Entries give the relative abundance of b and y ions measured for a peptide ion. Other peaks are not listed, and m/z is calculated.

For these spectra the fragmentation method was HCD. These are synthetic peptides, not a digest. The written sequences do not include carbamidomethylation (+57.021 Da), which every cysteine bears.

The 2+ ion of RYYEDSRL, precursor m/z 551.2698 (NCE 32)
BEGIN PEAKS
132.102 [0.020] y(1)
375.235 [0.820] y(3)
483.235 [0.030] b(3)
485.723 [0.100] b(7)++
490.262 [0.040] y(4)
612.278 [0.090] b(4)
619.305 [0.020] y(5)
727.305 [1.000] b(5)
782.368 [0.060] y(6)
814.337 [0.070] b(6)
945.431 [0.100] y(7)
END PEAKS

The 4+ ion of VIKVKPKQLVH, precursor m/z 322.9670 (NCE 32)
BEGIN PEAKS
156.077 [1.000] y(1)
255.145 [0.120] y(2)
341.255 [0.030] b(3)
361.221 [0.080] y(6)++
368.229 [0.080] y(3)
425.269 [0.070] y(7)++
474.803 [0.030] y(8)++
496.288 [0.050] y(4)
538.851 [0.060] y(9)++
624.383 [0.050] y(5)
721.436 [0.310] y(6)
849.531 [0.030] y(7)
921.624 [0.050] b(8)
END PEAKS

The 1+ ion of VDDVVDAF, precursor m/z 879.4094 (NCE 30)
BEGIN PEAKS
166.086 [0.020] y(1)
215.103 [0.250] b(2)
237.123 [0.070] y(2)
330.130 [1.000] b(3)
429.198 [0.550] b(4)
528.266 [0.040] b(5)
643.293 [0.040] b(6)
END PEAKS

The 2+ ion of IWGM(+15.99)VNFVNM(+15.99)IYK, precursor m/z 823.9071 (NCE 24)
BEGIN PEAKS
147.113 [0.120] y(1)
300.171 [0.710] b(2)
310.176 [0.250] y(2)
357.192 [0.220] b(3)
423.260 [0.070] y(3)
504.228 [0.300] b(4)
570.296 [0.080] y(4)
572.297 [0.020] y(9)++
603.296 [0.210] b(5)
645.815 [0.050] y(10)++
674.325 [0.170] y(11)++
684.339 [0.390] y(5)
717.339 [0.060] b(6)
767.365 [0.590] y(12)++
783.407 [0.370] y(6)
864.407 [0.070] b(7)
930.475 [0.290] y(7)
963.476 [0.070] b(8)
1044.518 [0.660] y(8)
1077.519 [0.010] b(9)
1143.587 [0.380] y(9)
1224.554 [0.040] b(10)
1290.622 [0.090] y(10)
1337.638 [0.040] b(11)
1347.644 [1.000] y(11)
1500.701 [0.020] b(12)
1533.723 [0.020] y(12)
END PEAKS

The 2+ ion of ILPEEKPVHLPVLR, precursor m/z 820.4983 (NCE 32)
BEGIN PEAKS
175.119 [0.120] y(1)
227.175 [0.060] b(2)
465.798 [0.060] y(8)++
484.324 [0.160] y(4)
529.845 [0.110] y(9)++
594.367 [0.080] y(10)++
597.408 [0.050] y(5)
658.888 [0.040] y(11)++
707.414 [1.000] y(12)++
734.467 [0.140] y(6)
763.956 [0.090] y(13)++
833.536 [0.030] y(7)
930.588 [0.990] y(8)
1058.683 [0.090] y(9)
1187.726 [0.050] y(10)
1316.769 [0.060] y(11)
1413.821 [0.220] y(12)
END PEAKS

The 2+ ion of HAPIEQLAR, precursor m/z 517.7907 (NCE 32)
BEGIN PEAKS
175.119 [0.030] y(1)
209.103 [0.890] b(2)
413.743 [0.070] y(7)++
449.261 [0.020] y(8)++
487.299 [0.040] y(4)
616.341 [0.040] y(5)
729.425 [0.030] y(6)
826.478 [1.000] y(7)
897.515 [0.110] y(8)
END PEAKS

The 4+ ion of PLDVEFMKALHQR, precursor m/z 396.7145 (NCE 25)
BEGIN PEAKS
175.119 [0.240] y(1)
211.144 [0.230] b(2)
220.622 [0.140] y(3)++
295.169 [0.080] y(7)+++
303.178 [0.410] y(2)
312.682 [0.120] y(5)++
326.171 [0.710] b(3)
344.192 [0.400] y(8)+++
376.730 [0.760] y(6)++
387.206 [0.050] y(9)+++
420.229 [0.250] y(10)+++
425.239 [0.480] b(4)
440.236 [0.380] y(3)
442.250 [0.840] y(7)++
458.571 [0.360] y(11)+++
496.266 [0.270] y(12)+++
515.784 [1.000] y(8)++
553.320 [0.270] y(4)
554.282 [0.290] b(5)
572.807 [0.070] b(10)++
580.306 [0.930] y(9)++
624.358 [0.690] y(5)
629.840 [0.590] y(10)++
687.353 [0.740] y(11)++
701.350 [0.140] b(6)
752.453 [0.190] y(6)
END PEAKS

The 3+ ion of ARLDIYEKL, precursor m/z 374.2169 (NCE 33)
BEGIN PEAKS
132.102 [0.030] y(1)
228.146 [0.110] b(2)
228.632 [0.010] b(4)++
260.197 [0.200] y(2)
276.655 [0.010] y(4)++
341.230 [0.050] b(3)
389.239 [0.080] y(3)
456.257 [1.000] b(4)
552.303 [0.070] y(4)
569.341 [0.080] b(5)
END PEAKS

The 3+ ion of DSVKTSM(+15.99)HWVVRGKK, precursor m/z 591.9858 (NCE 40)
BEGIN PEAKS
147.113 [0.720] y(1)
203.066 [0.430] b(2)
275.208 [0.140] y(2)
332.229 [0.100] y(3)
436.777 [0.140] y(7)++
488.330 [0.100] y(4)
505.306 [0.160] y(8)++
531.277 [0.160] b(5)
587.399 [0.600] y(5)
618.309 [0.120] b(6)
622.340 [0.110] y(10)++
672.864 [0.350] y(11)++
686.467 [0.990] y(6)
736.911 [0.190] y(12)++
872.547 [1.000] y(7)
1009.605 [0.120] y(8)
END PEAKS

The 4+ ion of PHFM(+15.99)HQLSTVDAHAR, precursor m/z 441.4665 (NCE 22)
BEGIN PEAKS
192.111 [0.188] y(3)++
227.630 [1.000] y(4)++
235.119 [0.250] b(2)
246.156 [0.188] y(2)
285.143 [0.062] y(5)++
333.644 [0.125] b(5)++
334.677 [0.062] y(6)++
383.215 [0.125] y(3)
397.674 [0.438] b(6)++
428.717 [0.375] y(8)++
437.205 [0.812] b(11)+++
454.216 [0.188] b(7)++
485.259 [0.312] y(9)++
510.249 [0.438] y(13)+++
548.256 [0.125] b(9)++
549.289 [0.062] y(10)++
555.935 [0.375] y(14)+++
569.279 [0.250] y(5)
655.303 [0.688] b(11)++
666.282 [0.188] b(5)
856.427 [0.062] y(8)
END PEAKS

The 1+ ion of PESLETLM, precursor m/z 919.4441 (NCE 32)
BEGIN PEAKS
227.103 [0.690] b(2)
263.142 [0.080] y(2)
314.135 [1.000] b(3)
427.219 [0.410] b(4)
556.261 [0.580] b(5)
657.309 [0.350] b(6)
770.393 [0.150] b(7)
END PEAKS